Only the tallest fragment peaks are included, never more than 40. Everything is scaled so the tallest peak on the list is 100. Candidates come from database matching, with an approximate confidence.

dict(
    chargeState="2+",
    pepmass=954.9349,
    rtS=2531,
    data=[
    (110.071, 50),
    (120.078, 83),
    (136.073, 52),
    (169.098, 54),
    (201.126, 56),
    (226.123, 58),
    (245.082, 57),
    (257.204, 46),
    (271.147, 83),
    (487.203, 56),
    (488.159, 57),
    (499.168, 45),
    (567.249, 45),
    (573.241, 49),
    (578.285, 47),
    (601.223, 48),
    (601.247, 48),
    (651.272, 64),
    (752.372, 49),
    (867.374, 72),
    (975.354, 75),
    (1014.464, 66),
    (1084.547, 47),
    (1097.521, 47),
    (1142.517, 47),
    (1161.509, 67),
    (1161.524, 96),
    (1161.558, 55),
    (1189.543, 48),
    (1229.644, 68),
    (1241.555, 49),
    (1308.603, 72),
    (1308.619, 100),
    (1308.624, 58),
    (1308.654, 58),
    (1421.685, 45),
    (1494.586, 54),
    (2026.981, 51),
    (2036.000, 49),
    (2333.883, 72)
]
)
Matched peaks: imm F 120.078 | b2 245.082 | b4 488.159 | b5 601.247 | y6 752.372 | y7 867.374 | y8 1014.464 | y9 1161.524 | y10 1308.603 | y11 1421.685
Possible peptides:
1. DEDQLFFFDFSQNTR 0.99
Molecular formula: C86H117N21O29 | Error: +11.9 ppm | Cleavages seen: 7 of 14 | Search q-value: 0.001 | Protein: HLA class II histocompatibility antigen, DM alpha chain (HLA-DMA, P28067) | Species: Homo sapiens | Measured neutral mass: 1907.855 Da

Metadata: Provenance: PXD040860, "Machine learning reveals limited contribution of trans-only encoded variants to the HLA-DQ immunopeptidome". Material from Homo sapiens was analysed. Sample details: run type: fraction series; strain: IHW09004; material: HLA-homozygous B lymphoblastoid cells; medium: RPMI with 15% fetal bovine serum and sodium pyruvate; extract: HLA-DQ-bound peptides (SPVL3 antibody affinity eluate); fraction: RP-HPLC fraction 26. Keep in mind that nobody digested this sample with a protease before measuring it. The instrument was TripleTOF 5600.